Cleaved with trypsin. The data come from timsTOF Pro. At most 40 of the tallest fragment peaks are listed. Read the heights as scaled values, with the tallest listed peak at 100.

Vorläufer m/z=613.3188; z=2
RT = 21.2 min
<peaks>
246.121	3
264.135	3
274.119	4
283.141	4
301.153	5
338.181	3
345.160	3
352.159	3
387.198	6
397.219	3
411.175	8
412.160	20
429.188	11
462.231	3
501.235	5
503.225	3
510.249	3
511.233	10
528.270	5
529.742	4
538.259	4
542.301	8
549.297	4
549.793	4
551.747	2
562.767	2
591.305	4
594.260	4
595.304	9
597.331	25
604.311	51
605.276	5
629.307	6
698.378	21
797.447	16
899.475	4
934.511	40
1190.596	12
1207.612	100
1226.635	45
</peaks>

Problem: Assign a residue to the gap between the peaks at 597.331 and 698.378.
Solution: Difference 101.047, in line with threonine (T) (residue mass 101.048).

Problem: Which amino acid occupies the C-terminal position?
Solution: Arginine [R].

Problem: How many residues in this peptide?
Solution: It contains 10 residues.

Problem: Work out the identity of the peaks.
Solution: {"387.198": "y(3) +PDR", "597.331": "y(5) +PL", "698.378": "y(6) +T", "797.447": "y(7) +V", "934.511": "y(8) +H", "549.297": "y(9)++ +Y", "429.188": "b(3) +QYH", "629.307": "b(5) +VT", "274.119": "b(2)-H2O", "411.175": "b(3)-H2O", "412.160": "b(3)-NH3", "510.249": "b(4)-H2O", "511.233": "b(4)-NH3", "264.135": "a(2)", "604.311": "parent-H2O++", "338.181": "int(HVT)"}

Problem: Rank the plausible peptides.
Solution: QYHVTPLPDR
Confidence: 99%
Close rivals: n/a

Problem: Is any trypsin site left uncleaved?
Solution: No missed sites.

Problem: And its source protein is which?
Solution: Cobalt-zinc-cadmium resistance protein czcA (CCNA_02473, A0A0H3CC70), residues 207 to 216.

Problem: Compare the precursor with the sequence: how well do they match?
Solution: The error is -1.7 ppm, given a calculated m/z of 613.3198.

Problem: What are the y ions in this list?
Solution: y3, y5, y6, y7, y8 and y9.